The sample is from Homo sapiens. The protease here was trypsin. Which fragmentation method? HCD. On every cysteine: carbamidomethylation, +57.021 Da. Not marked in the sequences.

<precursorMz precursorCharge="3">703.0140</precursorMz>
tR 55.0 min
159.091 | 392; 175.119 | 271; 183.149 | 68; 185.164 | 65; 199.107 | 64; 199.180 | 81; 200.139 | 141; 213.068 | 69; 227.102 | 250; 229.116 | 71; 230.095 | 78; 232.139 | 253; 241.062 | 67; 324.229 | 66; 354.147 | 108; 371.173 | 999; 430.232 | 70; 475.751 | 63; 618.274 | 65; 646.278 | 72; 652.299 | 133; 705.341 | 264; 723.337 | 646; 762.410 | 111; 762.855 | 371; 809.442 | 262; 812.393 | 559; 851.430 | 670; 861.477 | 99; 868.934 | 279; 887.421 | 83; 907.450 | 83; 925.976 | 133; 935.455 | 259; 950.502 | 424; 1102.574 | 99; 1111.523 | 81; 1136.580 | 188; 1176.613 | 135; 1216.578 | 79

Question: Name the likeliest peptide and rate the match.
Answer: CPLLVDSEGWVKAQYEGR
Estimated probability: 99%

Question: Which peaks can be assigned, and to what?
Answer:
371.173,b3
851.430,y7
723.337,y6
812.393,y14++
950.502,y8
159.091,imm W
762.855,y13++
868.934,y15++
175.119,y1
705.341,y12++
232.139,y2
1136.580,y9
200.139,int(KA)
652.299,y5
230.095,a2
324.229,int(PLL)
475.751,y8++

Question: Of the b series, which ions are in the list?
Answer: b3.

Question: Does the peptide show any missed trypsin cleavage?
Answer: The missed-cleavage count is 1, with no cut after K12.

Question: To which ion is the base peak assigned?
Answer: It is b3 at m/z 371.173: the first 3 residues (CPL), charge 1+.

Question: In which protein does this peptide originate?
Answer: Polymeric immunoglobulin receptor (PIGR, P01833), residues 395 to 412.